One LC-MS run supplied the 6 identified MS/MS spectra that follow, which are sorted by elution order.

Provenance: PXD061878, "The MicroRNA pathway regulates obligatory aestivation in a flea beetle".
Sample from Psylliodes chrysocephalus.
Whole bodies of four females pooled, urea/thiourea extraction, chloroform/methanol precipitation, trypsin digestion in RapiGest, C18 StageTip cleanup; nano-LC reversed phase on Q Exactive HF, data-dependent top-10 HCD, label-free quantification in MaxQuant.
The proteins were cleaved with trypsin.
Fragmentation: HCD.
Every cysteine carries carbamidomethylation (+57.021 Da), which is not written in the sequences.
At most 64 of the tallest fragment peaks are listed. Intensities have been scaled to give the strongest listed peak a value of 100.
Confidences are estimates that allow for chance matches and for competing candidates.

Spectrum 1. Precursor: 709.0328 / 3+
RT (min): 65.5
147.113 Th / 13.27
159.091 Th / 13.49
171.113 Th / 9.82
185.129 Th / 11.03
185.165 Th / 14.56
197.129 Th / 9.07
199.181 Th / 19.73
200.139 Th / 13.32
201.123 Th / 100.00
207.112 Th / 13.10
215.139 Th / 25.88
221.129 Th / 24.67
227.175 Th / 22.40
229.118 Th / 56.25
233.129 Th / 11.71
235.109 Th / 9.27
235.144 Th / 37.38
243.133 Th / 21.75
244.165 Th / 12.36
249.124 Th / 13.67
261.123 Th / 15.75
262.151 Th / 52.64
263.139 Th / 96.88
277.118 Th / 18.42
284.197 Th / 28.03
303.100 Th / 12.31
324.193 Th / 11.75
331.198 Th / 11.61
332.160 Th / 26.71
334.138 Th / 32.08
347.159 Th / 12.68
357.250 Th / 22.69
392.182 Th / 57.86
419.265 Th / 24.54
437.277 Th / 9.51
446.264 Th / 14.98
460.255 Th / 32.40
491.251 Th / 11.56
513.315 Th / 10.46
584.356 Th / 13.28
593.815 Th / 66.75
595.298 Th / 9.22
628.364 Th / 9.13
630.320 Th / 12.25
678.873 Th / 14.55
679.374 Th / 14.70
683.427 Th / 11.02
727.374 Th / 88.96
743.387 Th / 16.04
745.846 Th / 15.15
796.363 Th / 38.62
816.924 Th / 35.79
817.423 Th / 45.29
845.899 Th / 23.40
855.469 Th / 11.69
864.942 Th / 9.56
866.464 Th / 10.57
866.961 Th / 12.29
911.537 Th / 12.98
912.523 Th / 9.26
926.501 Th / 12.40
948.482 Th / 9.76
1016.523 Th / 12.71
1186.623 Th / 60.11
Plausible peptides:
* DIYVFEGIPYAKPPVGDSR selected as M+2: near certain, 99%
Protein's organism: Psylliodes chrysocephalus
Observed mass: 2124.077 Da (M+2 peak)
Ion assignments:
147.113 Th / 13.27 n/a
159.091 Th / 13.49 n/a
171.113 Th / 9.82 int(GI)
185.129 Th / 11.03 n/a
185.165 Th / 14.56 n/a
197.129 Th / 9.07 int(PV)
199.181 Th / 19.73 n/a
200.139 Th / 13.32 int(AK)
201.123 Th / 100.00 a2
207.112 Th / 13.10 int(YA-CO)
215.139 Th / 25.88 n/a
221.129 Th / 24.67 n/a
227.175 Th / 22.40 n/a
229.118 Th / 56.25 b2
233.129 Th / 11.71 int(PY-CO)
235.109 Th / 9.27 int(YA)
235.144 Th / 37.38 int(YV-CO)
243.133 Th / 21.75 n/a
244.165 Th / 12.36 n/a
249.124 Th / 13.67 int(FE-CO)
261.123 Th / 15.75 int(PY)
262.151 Th / 52.64 y2
263.139 Th / 96.88 int(YV)
277.118 Th / 18.42 int(FE)
284.197 Th / 28.03 n/a
303.100 Th / 12.31 n/a
324.193 Th / 11.75 n/a
331.198 Th / 11.61 n/a
332.160 Th / 26.71 int(PYA)
334.138 Th / 32.08 int(FEG)
347.159 Th / 12.68 n/a
357.250 Th / 22.69 n/a
392.182 Th / 57.86 b3
419.265 Th / 24.54 n/a
437.277 Th / 9.51 n/a
446.264 Th / 14.98 n/a
460.255 Th / 32.40 int(PYAK)
491.251 Th / 11.56 b4
513.315 Th / 10.46 n/a
584.356 Th / 13.28 n/a
593.815 Th / 66.75 y11++
595.298 Th / 9.22 n/a
628.364 Th / 9.13 n/a
630.320 Th / 12.25 y6
678.873 Th / 14.55 y13++
679.374 Th / 14.70 y13++ iso1
683.427 Th / 11.02 n/a
727.374 Th / 88.96 y7
743.387 Th / 16.04 y14++
745.846 Th / 15.15 n/a
796.363 Th / 38.62 n/a
816.924 Th / 35.79 y15++
817.423 Th / 45.29 y15++ iso1
845.899 Th / 23.40 n/a
855.469 Th / 11.69 y8
864.942 Th / 9.56 n/a
866.464 Th / 10.57 y16++
866.961 Th / 12.29 y16++ iso1
911.537 Th / 12.98 n/a
912.523 Th / 9.26 n/a
926.501 Th / 12.40 y9
948.482 Th / 9.76 n/a
1016.523 Th / 12.71 n/a
1186.623 Th / 60.11 y11

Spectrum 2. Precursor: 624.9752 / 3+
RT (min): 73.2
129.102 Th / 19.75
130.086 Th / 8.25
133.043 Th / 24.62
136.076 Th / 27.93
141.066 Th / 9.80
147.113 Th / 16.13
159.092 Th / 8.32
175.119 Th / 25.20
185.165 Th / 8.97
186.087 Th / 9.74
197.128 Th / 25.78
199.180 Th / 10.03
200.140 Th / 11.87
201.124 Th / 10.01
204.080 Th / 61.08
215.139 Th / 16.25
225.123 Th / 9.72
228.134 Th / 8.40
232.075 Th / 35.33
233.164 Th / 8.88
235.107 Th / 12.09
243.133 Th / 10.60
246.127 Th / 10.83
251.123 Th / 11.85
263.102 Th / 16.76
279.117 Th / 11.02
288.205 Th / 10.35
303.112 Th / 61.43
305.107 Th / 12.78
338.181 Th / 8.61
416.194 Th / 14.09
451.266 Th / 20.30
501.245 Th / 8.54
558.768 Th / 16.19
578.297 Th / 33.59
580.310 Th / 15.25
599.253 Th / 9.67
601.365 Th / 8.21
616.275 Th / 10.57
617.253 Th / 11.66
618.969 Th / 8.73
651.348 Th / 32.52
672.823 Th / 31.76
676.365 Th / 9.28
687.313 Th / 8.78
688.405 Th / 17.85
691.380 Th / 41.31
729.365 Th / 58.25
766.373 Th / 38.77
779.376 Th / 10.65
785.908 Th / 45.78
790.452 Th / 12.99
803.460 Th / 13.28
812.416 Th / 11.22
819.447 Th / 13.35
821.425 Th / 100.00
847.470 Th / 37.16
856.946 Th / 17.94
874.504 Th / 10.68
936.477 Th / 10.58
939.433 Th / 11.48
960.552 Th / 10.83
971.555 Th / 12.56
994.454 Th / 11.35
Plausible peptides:
* CAALILDASGLDAELYR plus a sodium ion in place of a proton (+21.982 Da), site not determined: very likely, 90%
Protein's organism: Psylliodes chrysocephalus
Observed mass: 1871.904 Da
Ion assignments:
129.102 Th / 19.75 n/a
130.086 Th / 8.25 n/a
133.043 Th / 24.62 a1
136.076 Th / 27.93 Imm-Y
141.066 Th / 9.80 n/a
147.113 Th / 16.13 n/a
159.092 Th / 8.32 n/a
175.119 Th / 25.20 y1
185.165 Th / 8.97 n/a
186.087 Th / 9.74 n/a
197.128 Th / 25.78 n/a
199.180 Th / 10.03 n/a
200.140 Th / 11.87 n/a
201.124 Th / 10.01 n/a
204.080 Th / 61.08 a2
215.139 Th / 16.25 int(EL-CO)
225.123 Th / 9.72 int(EL-H2O)
228.134 Th / 8.40 n/a
232.075 Th / 35.33 b2
233.164 Th / 8.88 n/a
235.107 Th / 12.09 n/a
243.133 Th / 10.60 int(EL)
246.127 Th / 10.83 n/a
251.123 Th / 11.85 n/a
263.102 Th / 16.76 n/a
279.117 Th / 11.02 n/a
288.205 Th / 10.35 n/a
303.112 Th / 61.43 b3
305.107 Th / 12.78 n/a
338.181 Th / 8.61 y2
416.194 Th / 14.09 b4
451.266 Th / 20.30 y3
501.245 Th / 8.54 n/a
558.768 Th / 16.19 n/a
578.297 Th / 33.59 n/a
580.310 Th / 15.25 y4
599.253 Th / 9.67 n/a
601.365 Th / 8.21 n/a
616.275 Th / 10.57 y11++
617.253 Th / 11.66 n/a
618.969 Th / 8.73 p-H2O+++
651.348 Th / 32.52 y5
672.823 Th / 31.76 y12++
676.365 Th / 9.28 n/a
687.313 Th / 8.78 n/a
688.405 Th / 17.85 n/a
691.380 Th / 41.31 n/a
729.365 Th / 58.25 y13++
766.373 Th / 38.77 y6
779.376 Th / 10.65 b7
785.908 Th / 45.78 y14++
790.452 Th / 12.99 n/a
803.460 Th / 13.28 n/a
812.416 Th / 11.22 y15-H2O++
819.447 Th / 13.35 n/a
821.425 Th / 100.00 y15++
847.470 Th / 37.16 n/a
856.946 Th / 17.94 y16++
874.504 Th / 10.68 n/a
936.477 Th / 10.58 y8
939.433 Th / 11.48 n/a
960.552 Th / 10.83 n/a
971.555 Th / 12.56 n/a
994.454 Th / 11.35 n/a

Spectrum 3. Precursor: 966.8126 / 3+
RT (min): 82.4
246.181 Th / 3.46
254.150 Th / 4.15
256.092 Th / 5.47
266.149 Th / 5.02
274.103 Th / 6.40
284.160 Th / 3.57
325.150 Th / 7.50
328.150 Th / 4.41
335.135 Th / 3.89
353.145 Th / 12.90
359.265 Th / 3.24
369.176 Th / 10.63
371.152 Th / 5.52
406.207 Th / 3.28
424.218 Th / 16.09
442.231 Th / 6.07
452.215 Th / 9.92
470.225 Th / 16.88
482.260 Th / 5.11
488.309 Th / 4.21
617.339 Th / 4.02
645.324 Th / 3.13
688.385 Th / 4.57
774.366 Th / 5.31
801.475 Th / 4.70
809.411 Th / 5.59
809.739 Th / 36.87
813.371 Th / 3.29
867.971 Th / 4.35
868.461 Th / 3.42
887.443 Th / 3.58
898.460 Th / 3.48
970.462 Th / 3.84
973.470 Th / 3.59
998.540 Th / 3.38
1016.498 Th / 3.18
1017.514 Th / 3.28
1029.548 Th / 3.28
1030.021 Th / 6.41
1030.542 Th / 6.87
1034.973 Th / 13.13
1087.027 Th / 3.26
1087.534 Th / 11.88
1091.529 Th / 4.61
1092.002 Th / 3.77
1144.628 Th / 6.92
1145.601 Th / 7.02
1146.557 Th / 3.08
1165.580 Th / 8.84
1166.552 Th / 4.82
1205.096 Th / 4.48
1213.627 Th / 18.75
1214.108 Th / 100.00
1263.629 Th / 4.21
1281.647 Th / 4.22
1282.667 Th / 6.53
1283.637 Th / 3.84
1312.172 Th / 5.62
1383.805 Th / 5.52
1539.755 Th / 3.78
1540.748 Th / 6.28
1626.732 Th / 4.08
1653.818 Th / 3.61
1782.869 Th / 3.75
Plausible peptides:
* EGSPVPGVDLYEIEEHDIDIAEELVK selected as M+3: near certain, 99%
Protein's organism: Psylliodes chrysocephalus
Observed mass: 2897.416 Da (M+3 peak)
Ion assignments:
246.181 Th / 3.46 y2
254.150 Th / 4.15 int(VPG)
256.092 Th / 5.47 b3-H2O
266.149 Th / 5.02 int(SPV-H2O)
274.103 Th / 6.40 b3
284.160 Th / 3.57 int(SPV)
325.150 Th / 7.50 n/a
328.150 Th / 4.41 n/a
335.135 Th / 3.89 n/a
353.145 Th / 12.90 b4-H2O
359.265 Th / 3.24 y3
369.176 Th / 10.63 int(PGVD)
371.152 Th / 5.52 b4
406.207 Th / 3.28 n/a
424.218 Th / 16.09 n/a
442.231 Th / 6.07 a5
452.215 Th / 9.92 b5-H2O
470.225 Th / 16.88 b5
482.260 Th / 5.11 int(PGVDL)
488.309 Th / 4.21 y4
617.339 Th / 4.02 y5
645.324 Th / 3.13 int(PGVDLY)
688.385 Th / 4.57 y6
774.366 Th / 5.31 n/a
801.475 Th / 4.70 y7
809.411 Th / 5.59 n/a
809.739 Th / 36.87 n/a
813.371 Th / 3.29 n/a
867.971 Th / 4.35 n/a
868.461 Th / 3.42 n/a
887.443 Th / 3.58 n/a
898.460 Th / 3.48 n/a
970.462 Th / 3.84 n/a
973.470 Th / 3.59 n/a
998.540 Th / 3.38 n/a
1016.498 Th / 3.18 n/a
1017.514 Th / 3.28 n/a
1029.548 Th / 3.28 n/a
1030.021 Th / 6.41 n/a
1030.542 Th / 6.87 n/a
1034.973 Th / 13.13 n/a
1087.027 Th / 3.26 y18++
1087.534 Th / 11.88 y18++ iso1
1091.529 Th / 4.61 n/a
1092.002 Th / 3.77 n/a
1144.628 Th / 6.92 n/a
1145.601 Th / 7.02 n/a
1146.557 Th / 3.08 n/a
1165.580 Th / 8.84 n/a
1166.552 Th / 4.82 n/a
1205.096 Th / 4.48 y21-NH3++
1213.627 Th / 18.75 n/a
1214.108 Th / 100.00 n/a
1263.629 Th / 4.21 n/a
1281.647 Th / 4.22 y11
1282.667 Th / 6.53 n/a
1283.637 Th / 3.84 n/a
1312.172 Th / 5.62 n/a
1383.805 Th / 5.52 n/a
1539.755 Th / 3.78 y13
1540.748 Th / 6.28 y13 iso1
1626.732 Th / 4.08 n/a
1653.818 Th / 3.61 n/a
1782.869 Th / 3.75 n/a

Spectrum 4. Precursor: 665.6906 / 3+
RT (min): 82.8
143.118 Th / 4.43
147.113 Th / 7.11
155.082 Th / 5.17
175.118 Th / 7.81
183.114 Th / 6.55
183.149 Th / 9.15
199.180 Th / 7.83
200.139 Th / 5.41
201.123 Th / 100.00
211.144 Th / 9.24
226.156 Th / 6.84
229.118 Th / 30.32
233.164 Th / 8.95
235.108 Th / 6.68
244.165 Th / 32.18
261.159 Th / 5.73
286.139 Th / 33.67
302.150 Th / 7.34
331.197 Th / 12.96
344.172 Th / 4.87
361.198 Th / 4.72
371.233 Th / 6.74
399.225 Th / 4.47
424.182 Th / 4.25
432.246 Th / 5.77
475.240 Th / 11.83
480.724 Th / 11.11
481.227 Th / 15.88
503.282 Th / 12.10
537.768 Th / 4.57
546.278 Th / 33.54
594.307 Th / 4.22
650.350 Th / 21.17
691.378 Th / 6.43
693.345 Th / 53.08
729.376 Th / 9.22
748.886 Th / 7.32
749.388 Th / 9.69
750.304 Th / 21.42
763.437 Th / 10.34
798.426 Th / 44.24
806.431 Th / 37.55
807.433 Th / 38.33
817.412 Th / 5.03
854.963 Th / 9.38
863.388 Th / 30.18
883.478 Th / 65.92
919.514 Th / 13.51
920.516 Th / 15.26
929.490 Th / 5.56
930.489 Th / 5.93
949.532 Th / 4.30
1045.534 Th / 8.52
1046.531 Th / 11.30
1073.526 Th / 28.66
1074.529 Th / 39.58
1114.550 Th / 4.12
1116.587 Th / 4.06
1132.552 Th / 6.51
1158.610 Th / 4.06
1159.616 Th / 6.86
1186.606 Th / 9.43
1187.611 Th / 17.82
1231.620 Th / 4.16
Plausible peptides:
* DFSREDLPLIIFANWR selected as M+3: very likely, 90%
Protein's organism: Psylliodes chrysocephalus
Observed mass: 1994.050 Da (M+3 peak)
Ion assignments:
143.118 Th / 4.43 n/a
147.113 Th / 7.11 n/a
155.082 Th / 5.17 n/a
175.118 Th / 7.81 y1
183.114 Th / 6.55 n/a
183.149 Th / 9.15 n/a
199.180 Th / 7.83 n/a
200.139 Th / 5.41 n/a
201.123 Th / 100.00 n/a
211.144 Th / 9.24 n/a
226.156 Th / 6.84 n/a
229.118 Th / 30.32 n/a
233.164 Th / 8.95 n/a
235.108 Th / 6.68 a2
244.165 Th / 32.18 n/a
261.159 Th / 5.73 n/a
286.139 Th / 33.67 n/a
302.150 Th / 7.34 n/a
331.197 Th / 12.96 n/a
344.172 Th / 4.87 y2-NH3
361.198 Th / 4.72 y2
371.233 Th / 6.74 n/a
399.225 Th / 4.47 n/a
424.182 Th / 4.25 n/a
432.246 Th / 5.77 n/a
475.240 Th / 11.83 y3
480.724 Th / 11.11 b8++
481.227 Th / 15.88 b8++ iso1
503.282 Th / 12.10 n/a
537.768 Th / 4.57 n/a
546.278 Th / 33.54 y4
594.307 Th / 4.22 n/a
650.350 Th / 21.17 b11++
691.378 Th / 6.43 n/a
693.345 Th / 53.08 y5
729.376 Th / 9.22 n/a
748.886 Th / 7.32 n/a
749.388 Th / 9.69 n/a
750.304 Th / 21.42 b6
763.437 Th / 10.34 n/a
798.426 Th / 44.24 n/a
806.431 Th / 37.55 y6
807.433 Th / 38.33 y6 iso1
817.412 Th / 5.03 n/a
854.963 Th / 9.38 n/a
863.388 Th / 30.18 b7
883.478 Th / 65.92 n/a
919.514 Th / 13.51 y7
920.516 Th / 15.26 y7 iso1
929.490 Th / 5.56 n/a
930.489 Th / 5.93 y15-NH3++
949.532 Th / 4.30 n/a
1045.534 Th / 8.52 a9
1046.531 Th / 11.30 a9 iso1
1073.526 Th / 28.66 b9
1074.529 Th / 39.58 b9 iso1
1114.550 Th / 4.12 n/a
1116.587 Th / 4.06 n/a
1132.552 Th / 6.51 n/a
1158.610 Th / 4.06 a10
1159.616 Th / 6.86 a10 iso1
1186.606 Th / 9.43 b10
1187.611 Th / 17.82 b10 iso1
1231.620 Th / 4.16 n/a

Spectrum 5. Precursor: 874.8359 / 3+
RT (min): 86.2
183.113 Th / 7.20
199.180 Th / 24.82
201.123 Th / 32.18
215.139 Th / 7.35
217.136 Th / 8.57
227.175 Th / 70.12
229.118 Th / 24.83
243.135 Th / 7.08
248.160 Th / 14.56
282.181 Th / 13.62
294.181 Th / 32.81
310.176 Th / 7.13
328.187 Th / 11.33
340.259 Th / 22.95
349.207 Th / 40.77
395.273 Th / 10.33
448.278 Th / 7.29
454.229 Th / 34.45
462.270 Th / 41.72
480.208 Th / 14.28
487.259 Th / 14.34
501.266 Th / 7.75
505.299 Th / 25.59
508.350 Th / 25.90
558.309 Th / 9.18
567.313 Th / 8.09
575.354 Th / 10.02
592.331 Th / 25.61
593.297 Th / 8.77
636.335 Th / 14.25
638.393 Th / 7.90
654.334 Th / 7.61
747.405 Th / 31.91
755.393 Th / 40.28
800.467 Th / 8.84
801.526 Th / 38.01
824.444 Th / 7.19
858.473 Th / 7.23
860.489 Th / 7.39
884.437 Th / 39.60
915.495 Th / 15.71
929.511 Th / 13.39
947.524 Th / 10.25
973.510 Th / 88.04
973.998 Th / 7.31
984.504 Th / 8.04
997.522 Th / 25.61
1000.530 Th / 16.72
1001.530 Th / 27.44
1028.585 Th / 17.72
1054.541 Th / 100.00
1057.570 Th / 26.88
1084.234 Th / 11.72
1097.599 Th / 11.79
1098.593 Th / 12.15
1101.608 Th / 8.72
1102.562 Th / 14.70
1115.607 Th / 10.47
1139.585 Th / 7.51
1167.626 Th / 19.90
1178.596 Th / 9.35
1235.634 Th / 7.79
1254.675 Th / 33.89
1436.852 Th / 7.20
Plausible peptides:
* ILLPAPPVPAGLDISIGLEYSGVTTK selected as M+1: near certain, 99%
Protein's organism: Psylliodes chrysocephalus
Observed mass: 2621.486 Da (M+1 peak)
Ion assignments:
183.113 Th / 7.20 int(IS-H2O)
199.180 Th / 24.82 a2
201.123 Th / 32.18 int(IS)
215.139 Th / 7.35 int(LE-CO)
217.136 Th / 8.57 n/a
227.175 Th / 70.12 b2
229.118 Th / 24.83 int(LD)
243.135 Th / 7.08 int(LE)
248.160 Th / 14.56 y2
282.181 Th / 13.62 int(LPA)
294.181 Th / 32.81 int(PPV)
310.176 Th / 7.13 n/a
328.187 Th / 11.33 n/a
340.259 Th / 22.95 b3
349.207 Th / 40.77 y3
395.273 Th / 10.33 n/a
448.278 Th / 7.29 y4
454.229 Th / 34.45 int(PAGLD)
462.270 Th / 41.72 int(PAPPV)
480.208 Th / 14.28 n/a
487.259 Th / 14.34 n/a
501.266 Th / 7.75 n/a
505.299 Th / 25.59 y5
508.350 Th / 25.90 b5
558.309 Th / 9.18 n/a
567.313 Th / 8.09 int(PAGLDI)
575.354 Th / 10.02 n/a
592.331 Th / 25.61 y6
593.297 Th / 8.77 n/a
636.335 Th / 14.25 n/a
638.393 Th / 7.90 n/a
654.334 Th / 7.61 n/a
747.405 Th / 31.91 n/a
755.393 Th / 40.28 y7
800.467 Th / 8.84 n/a
801.526 Th / 38.01 b8
824.444 Th / 7.19 n/a
858.473 Th / 7.23 n/a
860.489 Th / 7.39 n/a
884.437 Th / 39.60 y8
915.495 Th / 15.71 n/a
929.511 Th / 13.39 n/a
947.524 Th / 10.25 n/a
973.510 Th / 88.04 n/a
973.998 Th / 7.31 n/a
984.504 Th / 8.04 n/a
997.522 Th / 25.61 y9
1000.530 Th / 16.72 y20-NH3++
1001.530 Th / 27.44 n/a
1028.585 Th / 17.72 n/a
1054.541 Th / 100.00 y10
1057.570 Th / 26.88 y21++
1084.234 Th / 11.72 n/a
1097.599 Th / 11.79 n/a
1098.593 Th / 12.15 n/a
1101.608 Th / 8.72 n/a
1102.562 Th / 14.70 n/a
1115.607 Th / 10.47 n/a
1139.585 Th / 7.51 n/a
1167.626 Th / 19.90 y11
1178.596 Th / 9.35 n/a
1235.634 Th / 7.79 n/a
1254.675 Th / 33.89 n/a
1436.852 Th / 7.20 b15-H2O

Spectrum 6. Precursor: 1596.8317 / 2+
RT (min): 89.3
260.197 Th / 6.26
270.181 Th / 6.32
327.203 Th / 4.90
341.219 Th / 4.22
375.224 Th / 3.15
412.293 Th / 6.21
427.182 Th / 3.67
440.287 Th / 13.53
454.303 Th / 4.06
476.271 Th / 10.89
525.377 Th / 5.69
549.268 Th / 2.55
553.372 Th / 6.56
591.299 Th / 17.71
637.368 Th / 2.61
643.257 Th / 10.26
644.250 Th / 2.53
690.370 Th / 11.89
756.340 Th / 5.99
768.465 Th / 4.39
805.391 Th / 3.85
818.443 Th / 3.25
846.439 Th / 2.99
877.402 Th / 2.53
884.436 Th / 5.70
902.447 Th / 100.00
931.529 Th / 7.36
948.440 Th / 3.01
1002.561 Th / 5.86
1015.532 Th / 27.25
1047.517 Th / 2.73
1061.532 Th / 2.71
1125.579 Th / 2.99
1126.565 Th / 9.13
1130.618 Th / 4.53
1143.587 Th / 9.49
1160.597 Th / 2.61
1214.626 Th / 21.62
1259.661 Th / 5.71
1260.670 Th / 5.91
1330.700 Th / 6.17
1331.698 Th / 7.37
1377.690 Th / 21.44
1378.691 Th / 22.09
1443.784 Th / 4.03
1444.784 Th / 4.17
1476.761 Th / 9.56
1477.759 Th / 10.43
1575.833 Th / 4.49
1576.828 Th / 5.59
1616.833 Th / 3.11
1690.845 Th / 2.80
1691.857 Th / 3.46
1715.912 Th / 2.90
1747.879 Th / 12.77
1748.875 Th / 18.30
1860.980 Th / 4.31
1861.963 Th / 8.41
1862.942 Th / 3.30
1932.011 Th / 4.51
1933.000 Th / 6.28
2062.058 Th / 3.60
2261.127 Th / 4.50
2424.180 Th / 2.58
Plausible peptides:
* VGIIGISQYAQEALGDVVYAQLPDVDTDLK selected as M+2: near certain, 98%
Protein's organism: Psylliodes chrysocephalus
Observed mass: 3191.649 Da (M+2 peak)
Ion assignments:
260.197 Th / 6.26 y2
270.181 Th / 6.32 b3
327.203 Th / 4.90 n/a
341.219 Th / 4.22 int(GIIG)
375.224 Th / 3.15 y3
412.293 Th / 6.21 a5
427.182 Th / 3.67 int(PDVD)
440.287 Th / 13.53 b5
454.303 Th / 4.06 n/a
476.271 Th / 10.89 y4
525.377 Th / 5.69 a6
549.268 Th / 2.55 n/a
553.372 Th / 6.56 b6
591.299 Th / 17.71 y5
637.368 Th / 2.61 n/a
643.257 Th / 10.26 int(PDVDTD)
644.250 Th / 2.53 n/a
690.370 Th / 11.89 y6
756.340 Th / 5.99 n/a
768.465 Th / 4.39 b8
805.391 Th / 3.85 y7
818.443 Th / 3.25 n/a
846.439 Th / 2.99 n/a
877.402 Th / 2.53 n/a
884.436 Th / 5.70 y8-H2O
902.447 Th / 100.00 y8
931.529 Th / 7.36 b9
948.440 Th / 3.01 n/a
1002.561 Th / 5.86 b10
1015.532 Th / 27.25 y9
1047.517 Th / 2.73 n/a
1061.532 Th / 2.71 n/a
1125.579 Th / 2.99 y10-H2O
1126.565 Th / 9.13 y10-NH3
1130.618 Th / 4.53 b11
1143.587 Th / 9.49 y10
1160.597 Th / 2.61 n/a
1214.626 Th / 21.62 y11
1259.661 Th / 5.71 b12
1260.670 Th / 5.91 b12 iso1
1330.700 Th / 6.17 b13
1331.698 Th / 7.37 b13 iso1
1377.690 Th / 21.44 y12
1378.691 Th / 22.09 y12 iso1
1443.784 Th / 4.03 b14
1444.784 Th / 4.17 b14 iso1
1476.761 Th / 9.56 y13
1477.759 Th / 10.43 y13 iso1
1575.833 Th / 4.49 y14
1576.828 Th / 5.59 y14 iso1
1616.833 Th / 3.11 n/a
1690.845 Th / 2.80 y15
1691.857 Th / 3.46 y15 iso1
1715.912 Th / 2.90 n/a
1747.879 Th / 12.77 y16
1748.875 Th / 18.30 y16 iso1
1860.980 Th / 4.31 n/a
1861.963 Th / 8.41 n/a
1862.942 Th / 3.30 n/a
1932.011 Th / 4.51 y18
1933.000 Th / 6.28 y18 iso1
2062.058 Th / 3.60 n/a
2261.127 Th / 4.50 n/a
2424.180 Th / 2.58 n/a